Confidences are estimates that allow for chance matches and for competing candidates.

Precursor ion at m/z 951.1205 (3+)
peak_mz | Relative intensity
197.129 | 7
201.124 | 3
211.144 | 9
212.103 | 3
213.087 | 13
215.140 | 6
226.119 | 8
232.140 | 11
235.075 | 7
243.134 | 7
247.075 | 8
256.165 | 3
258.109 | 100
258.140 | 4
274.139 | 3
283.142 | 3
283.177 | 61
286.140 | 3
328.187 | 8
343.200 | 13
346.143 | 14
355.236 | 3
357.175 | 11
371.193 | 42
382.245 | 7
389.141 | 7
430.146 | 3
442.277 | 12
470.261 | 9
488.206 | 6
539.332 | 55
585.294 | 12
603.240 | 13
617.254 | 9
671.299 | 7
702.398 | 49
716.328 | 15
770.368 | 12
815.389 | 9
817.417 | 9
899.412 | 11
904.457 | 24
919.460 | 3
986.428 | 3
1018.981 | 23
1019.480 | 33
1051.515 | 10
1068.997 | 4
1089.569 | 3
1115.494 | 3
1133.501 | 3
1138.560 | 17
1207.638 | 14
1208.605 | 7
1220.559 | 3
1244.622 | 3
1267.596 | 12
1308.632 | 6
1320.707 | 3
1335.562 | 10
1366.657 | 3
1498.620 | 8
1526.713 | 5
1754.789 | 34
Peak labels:
- 197.129: int. VP
- 211.144: int. PL
- 232.140: y2
- 247.075: int. DM
- 256.165: int. AAI
- 258.109: b3
- 283.177: int. PGK
- 328.187: int. IVD
- 343.200: a4
- 346.143: int. VDM
- 355.236: int. AAIV
- 371.193: b4
- 382.245: int. VPGK
- 442.277: y4
- 470.261: b5
- 539.332: y5
- 585.294: b6
- 671.299: int. PGKPMC[+57.0215]
- 702.398: y6
- 716.328: b7
- 815.389: b8
- 817.417: y7
- 904.457: y8
- 1018.981: y18^2
- 1019.480: y18^2+i
- 1051.515: y9
- 1138.560: y10
- 1267.596: y11
- 1308.632: b13-NH3
- 1366.657: y12
- 1526.713: y13
- 1754.789: y15
Rank 1: DAAIVDMVPGKPMC[+57.0215]VESFSDYPPLGR
Assignment confidence: 99%
Modifications: carbamidomethylation on C14
Chemical formula: C125H195N31O39S3
Error: +0.2 ppm
Observed mass: 2850.340 Da
Order taken from the database: D1-A3, P9-K11, P12-M13, P23-L24, G25-R26

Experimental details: The sample was taken from Homo sapiens. Recorded for this sample: material: cell line; strain: JHOS2. Ions fragmented via HCD.